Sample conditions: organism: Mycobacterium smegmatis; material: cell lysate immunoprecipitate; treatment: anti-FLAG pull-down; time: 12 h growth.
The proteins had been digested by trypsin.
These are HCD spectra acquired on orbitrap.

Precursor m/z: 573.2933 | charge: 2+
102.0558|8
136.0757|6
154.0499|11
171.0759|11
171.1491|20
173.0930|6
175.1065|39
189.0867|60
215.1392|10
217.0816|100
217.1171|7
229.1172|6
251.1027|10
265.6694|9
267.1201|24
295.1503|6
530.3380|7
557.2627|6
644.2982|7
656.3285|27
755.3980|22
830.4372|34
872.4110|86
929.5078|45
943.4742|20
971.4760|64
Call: SEVGDRVEVVG 99%
Mods: none
Explained intensity: 72%
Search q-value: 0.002
Measured neutral mass: 1144.572 Da
Residues the ladder does not order: S1-E2, G4-R6, V7-E8, V10-G11
Ion assignments:
- y2 +VG, 175.11
- y8, 830.44
- y9 +V, 929.51
- b2 +SE, 217.08
- b6, 644.30
- b8 +VE, 872.41
- b9 +V, 971.48
- y7-H2O, 755.40
- a2, 189.09
- internal EV, 229.12
- immonium E, 102.06